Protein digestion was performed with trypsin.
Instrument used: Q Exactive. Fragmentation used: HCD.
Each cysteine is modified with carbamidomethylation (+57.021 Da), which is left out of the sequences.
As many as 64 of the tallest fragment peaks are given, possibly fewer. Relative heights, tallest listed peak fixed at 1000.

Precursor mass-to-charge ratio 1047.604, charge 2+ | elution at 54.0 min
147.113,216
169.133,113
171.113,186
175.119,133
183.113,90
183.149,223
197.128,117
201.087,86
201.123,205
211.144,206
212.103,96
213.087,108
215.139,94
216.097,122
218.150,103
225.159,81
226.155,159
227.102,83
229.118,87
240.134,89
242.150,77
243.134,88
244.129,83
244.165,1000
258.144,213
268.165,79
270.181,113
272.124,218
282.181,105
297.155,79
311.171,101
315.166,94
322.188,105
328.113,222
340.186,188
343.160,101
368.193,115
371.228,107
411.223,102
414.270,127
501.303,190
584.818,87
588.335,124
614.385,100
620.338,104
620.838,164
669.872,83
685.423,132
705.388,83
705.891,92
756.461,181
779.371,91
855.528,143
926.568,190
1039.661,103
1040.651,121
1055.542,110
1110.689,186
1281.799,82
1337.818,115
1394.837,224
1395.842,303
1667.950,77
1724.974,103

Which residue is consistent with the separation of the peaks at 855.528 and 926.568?
Taking the difference yields 71.040, in agreement with alanine (A), residue mass 71.037.

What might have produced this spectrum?
IGVTGGSQGGGLALAVAALSGIPK
Reliability: 0.99

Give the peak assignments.
y1 (147.113), b2 (171.113), internal TGG (216.097), y2-H2O (226.155), internal GVT-H2O (240.134), internal GLA (242.150), y2 (244.165), internal GVT (258.144), internal GIP (268.165), b3 (270.181), internal GVTG (315.166), b4 (371.228), y4 (414.270), y5 (501.303), y6 (614.385), y7 (685.423), y8 (756.461), y9 (855.528), y10 (926.568), b13 (1055.542), y12 (1110.689), y15 (1337.818), y16 (1394.837), y16+i (1395.842)

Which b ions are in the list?
b2, b3, b4 and b13.

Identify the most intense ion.
The peak at m/z 244.165 comes from y2, that is, the last 2 residues (PK), charge 1+.

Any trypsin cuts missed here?
Zero missed sites.